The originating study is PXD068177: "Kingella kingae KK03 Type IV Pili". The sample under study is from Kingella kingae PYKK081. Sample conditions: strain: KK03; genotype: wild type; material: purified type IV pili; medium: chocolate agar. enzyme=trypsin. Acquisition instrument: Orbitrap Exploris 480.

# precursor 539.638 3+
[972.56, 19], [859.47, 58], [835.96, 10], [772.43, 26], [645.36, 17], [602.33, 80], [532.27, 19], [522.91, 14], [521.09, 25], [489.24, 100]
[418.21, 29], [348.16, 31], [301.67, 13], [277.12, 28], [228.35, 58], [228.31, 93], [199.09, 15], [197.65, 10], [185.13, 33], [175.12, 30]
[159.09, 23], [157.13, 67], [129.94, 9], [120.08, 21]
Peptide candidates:
1. ALFEAILSGLLANER (confidence 0.99)
Molecular formula: C73H121N19O22
Theoretical neutral mass: 1615.8934 Da
Backbone bonds with an ion: 9 of 14
Protein match: Myxococcus xanthus paralogous domain (NCTC10529_02036, A0AAX2J7V6)
Location: 111-125
Species: Kingella kingae
Stretches of unproven order: A1-L2, F3-A5, G9-L10, N13-E14
Interpreted peaks:
[972.56, 19] = y9, [859.47, 58] = y8, [835.96, 10] = ?, [772.43, 26] = y7, [645.36, 17] = b6, [602.33, 80] = y5, [532.27, 19] = b5, [522.91, 14] = ?, [521.09, 25] = ?, [489.24, 100] = y4
[418.21, 29] = y3, [348.16, 31] = int. FEA, [301.67, 13] = y5²⁺, [277.12, 28] = int. FE, [228.35, 58] = ?, [228.31, 93] = ?, [199.09, 15] = ?, [197.65, 10] = ?, [185.13, 33] = b2, [175.12, 30] = y1
[159.09, 23] = ?, [157.13, 67] = a2, [129.94, 9] = ?, [120.08, 21] = imm. F